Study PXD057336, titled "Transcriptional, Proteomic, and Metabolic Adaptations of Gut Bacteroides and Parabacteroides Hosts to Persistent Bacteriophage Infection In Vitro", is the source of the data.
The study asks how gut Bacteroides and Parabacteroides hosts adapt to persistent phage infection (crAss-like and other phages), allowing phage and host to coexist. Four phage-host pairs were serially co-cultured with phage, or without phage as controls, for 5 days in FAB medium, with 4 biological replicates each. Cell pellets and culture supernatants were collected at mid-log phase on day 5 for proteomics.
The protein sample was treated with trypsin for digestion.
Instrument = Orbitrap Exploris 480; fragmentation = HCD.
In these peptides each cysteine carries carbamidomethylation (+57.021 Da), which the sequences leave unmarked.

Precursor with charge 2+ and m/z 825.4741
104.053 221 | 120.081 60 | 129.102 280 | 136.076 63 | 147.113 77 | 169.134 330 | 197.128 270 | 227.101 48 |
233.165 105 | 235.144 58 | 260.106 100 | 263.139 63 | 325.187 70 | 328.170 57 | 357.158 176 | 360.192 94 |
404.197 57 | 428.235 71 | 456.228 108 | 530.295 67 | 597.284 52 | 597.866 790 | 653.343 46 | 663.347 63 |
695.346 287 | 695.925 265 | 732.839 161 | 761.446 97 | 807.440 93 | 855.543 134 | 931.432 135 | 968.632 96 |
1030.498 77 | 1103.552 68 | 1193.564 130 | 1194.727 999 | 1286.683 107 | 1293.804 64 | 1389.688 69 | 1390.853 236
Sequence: GAMPVPEISVARPVVK
Estimated confidence: 0.99
PTMs: none | Calculated monoisotopic mass: 1648.9334 Da | Error: +0.1 ppm | Intensity explained: 70% | Backbone bonds with an ion: 8 of 15 | Neutral mass: 1648.934 Da | Residues whose order the peaks leave open: G1-A2, P6-E7, S9-P13
Labelled peaks: Imm-M 104.05 | y1-H2O+ 129.10 | y1+ 147.11 | internal PV-CO 169.13 | internal PV 197.13 | internal PE 227.10 | b3+ 260.11 | internal MPV 328.17 | b4+ 357.16 | a5+ 428.24 | b5+ 456.23 | y11++ 597.87 | b13++ 653.34 | y13++ 695.93 | y14++ 761.45 | y8+ 855.54 | y9+ 968.63 | y11+ 1194.73 | y12+ 1293.80 | y13+ 1390.85